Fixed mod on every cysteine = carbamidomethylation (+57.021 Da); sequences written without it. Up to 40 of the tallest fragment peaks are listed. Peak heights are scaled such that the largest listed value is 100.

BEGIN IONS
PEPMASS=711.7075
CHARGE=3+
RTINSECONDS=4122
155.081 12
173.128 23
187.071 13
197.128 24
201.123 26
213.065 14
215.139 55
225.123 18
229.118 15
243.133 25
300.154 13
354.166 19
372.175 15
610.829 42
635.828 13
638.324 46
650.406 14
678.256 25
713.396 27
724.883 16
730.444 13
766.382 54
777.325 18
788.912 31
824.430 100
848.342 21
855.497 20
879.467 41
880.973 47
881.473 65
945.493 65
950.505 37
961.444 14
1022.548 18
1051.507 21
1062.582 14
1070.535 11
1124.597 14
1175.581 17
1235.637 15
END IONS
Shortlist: {"ELEIAQDRNIAIQSQFTR isolated at M+1": 0.90}
Mods: none | Calculated mass: 2131.1022 Da | Source protein: Nucleoprotein TPR (TPR, P12270) | Protein positions: 98-115 | Species: Homo sapiens
Ion assignments:
638.324: y5
766.382: y6
879.467: y7
950.505: y8
724.883: y12^2+
788.912: y13^2+
824.430: y14^2+
880.973: y15^2+
945.493: y16^2+
243.133: b2
372.175: b3
225.123: b2-H2O
354.166: b3-H2O
1051.507: b9-H2O
1235.637: b11-H2O
215.139: a2
881.473: y15^2+ iso1

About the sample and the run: Source species: Homo sapiens. Sample conditions: strain: NB4; material: cells; medium: RPMI-1640; method: label-free nanoLC-MS/MS, Q Exactive, Top10 HCD. The protease used was trypsin. Precursor fragmentation: HCD.